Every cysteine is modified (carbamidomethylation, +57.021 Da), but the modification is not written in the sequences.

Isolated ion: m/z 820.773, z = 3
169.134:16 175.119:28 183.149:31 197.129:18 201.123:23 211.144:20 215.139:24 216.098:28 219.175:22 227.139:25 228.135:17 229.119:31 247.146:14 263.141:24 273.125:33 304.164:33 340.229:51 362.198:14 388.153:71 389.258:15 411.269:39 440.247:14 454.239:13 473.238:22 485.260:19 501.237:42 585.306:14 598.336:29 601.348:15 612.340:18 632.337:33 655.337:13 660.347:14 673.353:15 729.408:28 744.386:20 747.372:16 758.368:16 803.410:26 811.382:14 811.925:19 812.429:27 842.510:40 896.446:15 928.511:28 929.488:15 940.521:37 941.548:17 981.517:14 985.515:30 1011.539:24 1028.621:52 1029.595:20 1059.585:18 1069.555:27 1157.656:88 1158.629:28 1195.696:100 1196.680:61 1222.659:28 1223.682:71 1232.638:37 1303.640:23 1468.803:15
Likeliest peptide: [Formyl]-MLDLYSQISSVPIGYSHPALLK [0.40]
Annotation:
mz,ion
273.125,b2
388.153,b3
473.238,a4
501.237,b4
598.336,y11^2+
928.511,y8
1195.696,y11
1468.803,y14

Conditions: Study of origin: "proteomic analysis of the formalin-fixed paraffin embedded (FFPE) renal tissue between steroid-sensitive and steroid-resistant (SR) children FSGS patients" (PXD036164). Sample: Homo sapiens. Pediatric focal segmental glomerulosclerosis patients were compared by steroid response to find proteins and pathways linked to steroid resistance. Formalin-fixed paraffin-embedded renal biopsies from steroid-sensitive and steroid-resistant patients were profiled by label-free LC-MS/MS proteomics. Proteins were digested with trypsin. Spectra from Q Exactive HF, fragmentation method HCD.